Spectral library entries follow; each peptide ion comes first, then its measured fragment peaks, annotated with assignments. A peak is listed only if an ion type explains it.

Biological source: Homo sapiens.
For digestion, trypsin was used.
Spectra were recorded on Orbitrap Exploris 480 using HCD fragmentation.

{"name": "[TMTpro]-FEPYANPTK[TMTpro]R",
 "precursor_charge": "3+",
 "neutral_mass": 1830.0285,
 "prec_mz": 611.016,
 "mz": [112.087, 120.081, 136.076, 158.092, 175.119, 305.214, 452.282, 553.332, 581.324, 625.860, 690.384, 788.495, 805.519, 813.448, 841.441, 902.535, 912.478, 919.563, 990.600, 1026.520, 1153.669, 1250.718, 1379.755],
 "rel_int": [16, 20, 27, 13, 73, 50, 25, 10, 100, 49, 18, 25, 36, 19, 21, 14, 24, 24, 14, 17, 13, 86, 21],
 "annotation": ["R-NH3 immonium", "F immonium", "Y immonium", "y1-NH3", "y1", "whole tag", "b1", "a2", "b2", "y8^2", "y9^2", "y4-NH3", "y4", "a4", "b4", "y5-NH3", "b5", "y5", "y6", "b6", "y7", "y8", "y9"]}
Posterior probability: 99%